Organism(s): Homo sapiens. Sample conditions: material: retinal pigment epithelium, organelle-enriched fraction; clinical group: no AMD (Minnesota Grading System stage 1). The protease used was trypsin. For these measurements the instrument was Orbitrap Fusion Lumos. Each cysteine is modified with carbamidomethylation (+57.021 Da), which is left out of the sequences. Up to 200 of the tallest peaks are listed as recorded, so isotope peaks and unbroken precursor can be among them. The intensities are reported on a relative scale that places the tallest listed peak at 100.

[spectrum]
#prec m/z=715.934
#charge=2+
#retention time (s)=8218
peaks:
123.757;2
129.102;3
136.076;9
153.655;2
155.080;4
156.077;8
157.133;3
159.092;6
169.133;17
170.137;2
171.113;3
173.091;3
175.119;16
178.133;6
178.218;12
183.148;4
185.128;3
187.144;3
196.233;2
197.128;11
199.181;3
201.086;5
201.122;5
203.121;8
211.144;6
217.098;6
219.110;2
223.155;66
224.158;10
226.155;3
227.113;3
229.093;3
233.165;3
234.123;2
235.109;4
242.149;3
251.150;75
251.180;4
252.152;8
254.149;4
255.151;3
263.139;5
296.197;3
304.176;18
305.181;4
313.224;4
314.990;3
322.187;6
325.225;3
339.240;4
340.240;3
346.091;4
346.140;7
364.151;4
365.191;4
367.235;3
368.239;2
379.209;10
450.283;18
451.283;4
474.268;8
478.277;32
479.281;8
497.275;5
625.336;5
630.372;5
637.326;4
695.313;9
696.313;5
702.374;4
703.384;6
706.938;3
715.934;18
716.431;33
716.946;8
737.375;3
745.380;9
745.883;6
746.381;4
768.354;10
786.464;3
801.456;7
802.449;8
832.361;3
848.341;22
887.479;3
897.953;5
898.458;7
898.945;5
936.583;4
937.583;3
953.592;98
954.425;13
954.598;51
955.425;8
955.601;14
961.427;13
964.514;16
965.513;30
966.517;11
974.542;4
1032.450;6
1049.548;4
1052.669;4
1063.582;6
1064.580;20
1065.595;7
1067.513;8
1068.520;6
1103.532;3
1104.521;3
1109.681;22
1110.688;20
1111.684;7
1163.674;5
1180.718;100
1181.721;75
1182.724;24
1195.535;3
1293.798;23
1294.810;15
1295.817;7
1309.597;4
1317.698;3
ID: HLAGVPLIGWVLR (secure, 99%)
Molecular formula: C69H111N19O14 | Theoretical neutral mass: 1429.8558 Da | Explained intensity: 62% | Bonds covered: 7 of 12 | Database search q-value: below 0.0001 | Protein match: N-acylneuraminate cytidylyltransferase (CMAS, Q8NFW8) | Organism: Homo sapiens | Measured neutral mass: 1429.853 Da | Residues whose order the peaks leave open: P6-I8, G9-L12
Assigned peaks:
mz,ion
157.13,internal-LA-CO
159.09,imm W
169.13,internal-VP-CO
170.14,internal-VP-CO+i
171.11,internal-IG
175.12,y1
183.15,internal-PL-CO
185.13,internal-LA
197.13,internal-VP
211.14,internal-PL
223.16,a2
224.16,a2+i
242.15,internal-LAG
251.15,b2
252.15,b2+i
254.15,internal-GVP
304.18,b3-H2O
305.18,b3-H2O+i
322.19,b3
367.24,internal-GVPL
379.21,b4
450.28,a5
451.28,a5+i
478.28,b5
479.28,b5+i
630.37,y5
715.93,parent^2
953.59,y8
954.60,y8+i
955.60,y8+2i
1052.67,y9
1109.68,y10
1110.69,y10+i
1111.68,y10+2i
1180.72,y11
1181.72,y11+i
1182.72,y11+2i
1293.80,y12
1294.81,y12+i
1295.82,y12+2i